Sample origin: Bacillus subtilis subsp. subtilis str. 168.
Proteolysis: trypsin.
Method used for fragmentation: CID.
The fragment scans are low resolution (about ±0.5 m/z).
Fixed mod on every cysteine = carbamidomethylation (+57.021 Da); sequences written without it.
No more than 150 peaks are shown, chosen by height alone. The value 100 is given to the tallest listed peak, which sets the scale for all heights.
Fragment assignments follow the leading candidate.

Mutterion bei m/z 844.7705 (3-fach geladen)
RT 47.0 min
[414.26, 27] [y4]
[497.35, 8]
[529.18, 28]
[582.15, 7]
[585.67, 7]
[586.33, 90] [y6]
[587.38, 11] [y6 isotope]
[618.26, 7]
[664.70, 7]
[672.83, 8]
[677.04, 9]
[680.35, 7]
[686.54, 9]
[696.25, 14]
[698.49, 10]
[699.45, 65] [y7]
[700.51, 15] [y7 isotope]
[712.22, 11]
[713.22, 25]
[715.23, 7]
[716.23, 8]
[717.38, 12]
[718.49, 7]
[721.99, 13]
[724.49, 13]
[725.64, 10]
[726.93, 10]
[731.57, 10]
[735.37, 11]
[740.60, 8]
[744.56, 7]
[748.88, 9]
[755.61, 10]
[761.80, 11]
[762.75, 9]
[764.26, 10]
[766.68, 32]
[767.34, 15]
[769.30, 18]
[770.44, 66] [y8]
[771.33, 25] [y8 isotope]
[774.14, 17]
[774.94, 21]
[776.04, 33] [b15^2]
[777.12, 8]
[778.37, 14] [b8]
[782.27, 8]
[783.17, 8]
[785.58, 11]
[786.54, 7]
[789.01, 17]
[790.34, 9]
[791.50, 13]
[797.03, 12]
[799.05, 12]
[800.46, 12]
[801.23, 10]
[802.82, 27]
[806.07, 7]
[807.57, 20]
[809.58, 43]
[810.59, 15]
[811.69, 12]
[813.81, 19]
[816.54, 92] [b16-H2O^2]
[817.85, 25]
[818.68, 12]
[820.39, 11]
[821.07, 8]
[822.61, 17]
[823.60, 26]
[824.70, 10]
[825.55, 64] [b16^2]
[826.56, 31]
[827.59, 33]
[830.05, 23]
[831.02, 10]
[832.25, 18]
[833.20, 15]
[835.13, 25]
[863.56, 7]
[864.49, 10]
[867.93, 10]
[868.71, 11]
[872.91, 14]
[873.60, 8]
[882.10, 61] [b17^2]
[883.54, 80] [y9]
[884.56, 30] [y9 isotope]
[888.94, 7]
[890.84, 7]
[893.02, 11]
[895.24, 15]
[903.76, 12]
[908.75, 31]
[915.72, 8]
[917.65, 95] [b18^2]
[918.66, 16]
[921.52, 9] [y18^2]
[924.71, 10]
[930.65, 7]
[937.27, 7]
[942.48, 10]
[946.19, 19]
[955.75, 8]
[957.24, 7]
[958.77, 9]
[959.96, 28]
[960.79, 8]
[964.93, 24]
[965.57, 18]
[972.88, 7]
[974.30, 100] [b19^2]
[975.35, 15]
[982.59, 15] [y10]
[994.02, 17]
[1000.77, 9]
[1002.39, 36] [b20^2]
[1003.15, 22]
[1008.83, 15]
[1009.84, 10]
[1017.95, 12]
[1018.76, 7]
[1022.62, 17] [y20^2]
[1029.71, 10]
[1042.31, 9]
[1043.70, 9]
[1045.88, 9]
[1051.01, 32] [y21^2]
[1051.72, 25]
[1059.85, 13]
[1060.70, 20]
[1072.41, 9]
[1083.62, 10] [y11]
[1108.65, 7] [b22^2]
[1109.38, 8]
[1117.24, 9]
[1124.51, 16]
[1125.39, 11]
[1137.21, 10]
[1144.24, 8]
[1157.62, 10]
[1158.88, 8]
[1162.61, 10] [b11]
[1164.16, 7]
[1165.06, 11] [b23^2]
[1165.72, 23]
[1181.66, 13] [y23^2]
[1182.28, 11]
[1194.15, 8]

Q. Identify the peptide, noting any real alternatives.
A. VANFGDSSDLRTGETVIAIGDPLGK
P(correct): 99%

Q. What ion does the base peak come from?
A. m/z: 974.30 | Ion: b19^2 | Description: the first 19 residues (VANFGDSSDLRTGETVIAI), charge 2+

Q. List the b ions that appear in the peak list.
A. b8, b11, b15, b16, b17, b18, b19, b20, b22 and b23.